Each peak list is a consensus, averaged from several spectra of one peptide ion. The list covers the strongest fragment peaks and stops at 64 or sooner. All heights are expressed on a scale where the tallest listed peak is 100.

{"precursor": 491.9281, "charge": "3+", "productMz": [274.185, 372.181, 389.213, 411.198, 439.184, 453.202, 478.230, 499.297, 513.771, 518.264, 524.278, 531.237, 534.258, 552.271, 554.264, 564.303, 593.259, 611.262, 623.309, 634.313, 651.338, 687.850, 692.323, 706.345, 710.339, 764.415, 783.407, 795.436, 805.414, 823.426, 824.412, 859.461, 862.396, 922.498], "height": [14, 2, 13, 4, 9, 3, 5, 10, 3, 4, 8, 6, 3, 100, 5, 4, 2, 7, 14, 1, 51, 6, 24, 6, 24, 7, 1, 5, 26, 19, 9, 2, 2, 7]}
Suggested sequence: VDSHLASLVYDVR (firm, 99%)
Modified residues: none; Order not shown by the fragments: D2-H4, V12-R13
Peaks accounted for: 274.185 is y2+, 389.213 is y3+, 651.338 is y5+, 764.415 is y6+, 687.850 is y12++, 439.184 is b4+, 552.271 is b5+, 623.309 is b6+, 710.339 is b7+, 823.426 is b8+, 922.498 is b9+, 372.181 is y3-NH3+, 634.313 is y5-NH3+, 534.258 is b5-H2O+, 692.323 is b7-H2O+, 805.414 is b8-H2O+, 411.198 is a4+, 524.278 is a5+, 795.436 is a8+, 453.202 is internal-DSHL

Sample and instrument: The biological material was derived from Zea mays. Ions fragmented via CID.